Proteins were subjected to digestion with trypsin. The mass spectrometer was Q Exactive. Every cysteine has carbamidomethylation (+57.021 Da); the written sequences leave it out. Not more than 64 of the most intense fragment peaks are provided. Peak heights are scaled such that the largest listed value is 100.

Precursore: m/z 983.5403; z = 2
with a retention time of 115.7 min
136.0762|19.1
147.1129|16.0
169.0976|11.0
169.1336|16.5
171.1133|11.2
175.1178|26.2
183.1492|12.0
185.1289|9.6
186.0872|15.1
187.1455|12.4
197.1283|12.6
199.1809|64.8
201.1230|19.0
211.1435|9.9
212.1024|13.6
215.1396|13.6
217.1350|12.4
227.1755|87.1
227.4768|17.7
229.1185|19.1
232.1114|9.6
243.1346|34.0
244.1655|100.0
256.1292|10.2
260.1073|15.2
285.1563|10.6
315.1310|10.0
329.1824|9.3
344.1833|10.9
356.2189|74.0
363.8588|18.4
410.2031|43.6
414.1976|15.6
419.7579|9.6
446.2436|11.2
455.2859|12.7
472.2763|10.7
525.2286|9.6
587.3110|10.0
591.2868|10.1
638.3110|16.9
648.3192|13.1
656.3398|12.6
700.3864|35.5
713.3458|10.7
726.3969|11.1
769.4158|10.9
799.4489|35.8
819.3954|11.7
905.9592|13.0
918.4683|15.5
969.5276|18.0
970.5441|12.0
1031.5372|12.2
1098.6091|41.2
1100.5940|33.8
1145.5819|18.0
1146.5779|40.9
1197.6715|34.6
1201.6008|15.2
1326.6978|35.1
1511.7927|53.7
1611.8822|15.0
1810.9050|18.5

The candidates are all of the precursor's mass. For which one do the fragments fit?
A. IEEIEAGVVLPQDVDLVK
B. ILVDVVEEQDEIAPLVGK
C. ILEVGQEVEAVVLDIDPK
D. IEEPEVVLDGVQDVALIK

C, namely ILEVGQEVEAVVLDIDPK. b and y ions matched in the spectrum: 2 for A, 2 for B, 12 for C and 2 for D.

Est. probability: 0.99
Identified fragments: 147.11 y1+ | 171.11 internal AV | 186.09 internal GQ | 199.18 a2+ | 201.12 internal EV-CO | 215.14 internal LE-CO | 227.18 b2+ | 229.12 internal EV | 243.13 internal LE | 244.17 y2+ | 285.16 internal VGQ | 315.13 internal GQE | 356.22 b3+ | 414.20 internal EVGQ | 455.29 b4+ | 472.28 y4+ | 700.39 y6+ | 769.42 b7+ | 799.45 y7+ | 1098.61 y10+ | 1197.67 y11+ | 1511.79 y14+